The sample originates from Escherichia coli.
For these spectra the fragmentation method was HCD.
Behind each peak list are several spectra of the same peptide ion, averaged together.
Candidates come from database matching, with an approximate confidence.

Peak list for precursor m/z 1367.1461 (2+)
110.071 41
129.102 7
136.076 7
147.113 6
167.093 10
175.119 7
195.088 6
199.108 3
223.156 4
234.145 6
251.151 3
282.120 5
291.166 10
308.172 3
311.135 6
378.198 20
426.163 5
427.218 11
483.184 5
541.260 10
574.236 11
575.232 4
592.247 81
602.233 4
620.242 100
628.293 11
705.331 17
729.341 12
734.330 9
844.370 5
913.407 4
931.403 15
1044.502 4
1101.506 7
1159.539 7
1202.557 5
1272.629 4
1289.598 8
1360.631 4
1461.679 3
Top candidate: Q(pyro)AQDGHLPTLDLTASTGISDTSYSGSK
Estimated confidence: 98%
Chemical formula: C115H181N31O46; Bonds covered: 19 of 26; Protein: Outer membrane protein TolC (tolC, P02930)
Annotation:
110.07 → imm. H
129.10 → y_1-H2O
136.08 → imm. Y
147.11 → y_1
167.09 → internal GH-CO
195.09 → internal GH
199.11 → internal PT
223.16 → internal HL-CO
234.15 → y_2
251.15 → internal HL
291.17 → y_3
308.17 → internal GHL
311.14 → b_3
378.20 → y_4
426.16 → b_4
427.22 → internal PTLD
483.18 → b_5
541.26 → y_5
592.25 → a_6
602.23 → b_6-H2O
620.24 → b_6
628.29 → y_6
729.34 → y_7
844.37 → y_8
1044.50 → b_10
1101.51 → y_11
1159.54 → b_11
1202.56 → y_12
1272.63 → b_12
1289.60 → y_13
1360.63 → y_14
1461.68 → y_15